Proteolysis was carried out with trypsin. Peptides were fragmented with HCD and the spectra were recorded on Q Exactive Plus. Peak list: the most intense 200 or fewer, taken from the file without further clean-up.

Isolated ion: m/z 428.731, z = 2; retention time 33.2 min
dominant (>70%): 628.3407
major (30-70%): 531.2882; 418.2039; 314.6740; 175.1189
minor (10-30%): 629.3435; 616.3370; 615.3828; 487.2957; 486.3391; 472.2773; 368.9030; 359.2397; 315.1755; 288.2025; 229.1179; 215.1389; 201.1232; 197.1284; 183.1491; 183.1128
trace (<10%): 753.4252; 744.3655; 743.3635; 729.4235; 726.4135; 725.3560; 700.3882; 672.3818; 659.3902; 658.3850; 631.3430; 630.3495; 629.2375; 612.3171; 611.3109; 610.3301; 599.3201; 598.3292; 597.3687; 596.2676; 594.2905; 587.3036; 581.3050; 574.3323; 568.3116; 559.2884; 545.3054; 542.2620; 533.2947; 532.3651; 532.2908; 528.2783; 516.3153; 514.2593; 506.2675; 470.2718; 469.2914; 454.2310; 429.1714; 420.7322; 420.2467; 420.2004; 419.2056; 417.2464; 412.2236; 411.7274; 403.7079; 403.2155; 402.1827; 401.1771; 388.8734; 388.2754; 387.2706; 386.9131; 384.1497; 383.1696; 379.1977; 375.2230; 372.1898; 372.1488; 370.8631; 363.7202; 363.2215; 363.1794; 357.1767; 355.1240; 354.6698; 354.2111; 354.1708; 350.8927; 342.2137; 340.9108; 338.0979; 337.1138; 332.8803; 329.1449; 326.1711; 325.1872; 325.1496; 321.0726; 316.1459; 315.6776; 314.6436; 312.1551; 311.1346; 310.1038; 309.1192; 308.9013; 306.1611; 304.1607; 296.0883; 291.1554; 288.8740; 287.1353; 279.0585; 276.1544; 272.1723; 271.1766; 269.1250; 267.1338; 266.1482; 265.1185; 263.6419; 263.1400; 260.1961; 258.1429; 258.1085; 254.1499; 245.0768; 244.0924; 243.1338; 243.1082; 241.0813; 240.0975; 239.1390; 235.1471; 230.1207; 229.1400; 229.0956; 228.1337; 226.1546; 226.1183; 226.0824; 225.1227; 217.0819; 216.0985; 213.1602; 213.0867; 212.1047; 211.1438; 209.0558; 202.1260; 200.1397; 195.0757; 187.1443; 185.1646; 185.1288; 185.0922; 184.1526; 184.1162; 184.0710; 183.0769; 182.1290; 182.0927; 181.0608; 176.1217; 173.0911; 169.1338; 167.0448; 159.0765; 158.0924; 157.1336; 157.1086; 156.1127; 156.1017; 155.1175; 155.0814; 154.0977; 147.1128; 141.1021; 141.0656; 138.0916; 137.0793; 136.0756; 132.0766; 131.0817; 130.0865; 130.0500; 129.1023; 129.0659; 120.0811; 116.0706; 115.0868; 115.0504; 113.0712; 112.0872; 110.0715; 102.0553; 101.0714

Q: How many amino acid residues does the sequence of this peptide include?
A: 7 residues long.

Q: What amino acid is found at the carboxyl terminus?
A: Arginine, symbol R.

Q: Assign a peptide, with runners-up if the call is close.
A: {"IDPINER": "very strong, 99%"}

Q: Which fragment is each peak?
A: 102.0553 immonium E, 112.0872 immonium R-NH3, 157.1086 y(1)-H2O, 158.0924 y(1)-NH3, 175.1189 y(1), 176.1217 y(1) iso1, 183.1491 int. PI-CO, 184.1526 int. PI-CO iso1, 185.0922 int. DP-CO, 200.1397 int. IN-CO, 201.1232 a(2), 202.1260 a(2) iso1, 211.1438 int. PI, 213.0867 int. DP, 216.0985 int. NE-CO, 226.0824 int. NE-H2O, 228.1337 int. IN, 229.1179 b(2), 230.1207 b(2) iso1, 244.0924 int. NE, 266.1482 y(4)++, 287.1353 y(2)-NH3, 304.1607 y(2), 306.1611 y(5)-NH3++, 314.6740 y(5)++, 315.1755 y(5)++ iso1, 315.6776 y(5)++ iso2, 325.1872 int. PIN, 326.1711 b(3), 357.1767 int. INE, 363.1794 y(6)-H2O++, 372.1898 y(6)++, 401.1771 y(3)-NH3, 402.1827 y(3)-NH3 iso1, 418.2039 y(3), 419.2056 y(3) iso1, 454.2310 int. PINE, 514.2593 y(4)-NH3, 531.2882 y(4), 532.2908 y(4) iso1, 533.2947 y(4) iso2, 610.3301 y(5)-H2O, 611.3109 y(5)-NH3, 612.3171 y(5)-NH3 iso1, 628.3407 y(5), 629.3435 y(5) iso1, 630.3495 y(5) iso2, 725.3560 y(6)-H2O, 743.3635 y(6), 744.3655 y(6) iso1

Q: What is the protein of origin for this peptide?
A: Ataxin-3-like protein (ATXN3L, Q9H3M9), residues 104 to 110 (other genes whose proteins hold it: 1).

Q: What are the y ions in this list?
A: y1, y2, y3, y4, y5 and y6.

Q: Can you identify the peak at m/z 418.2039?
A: The peak at m/z 418.2039 is y(3): the last 3 residues (NER), charge 1+.

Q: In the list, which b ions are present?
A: b2 and b3.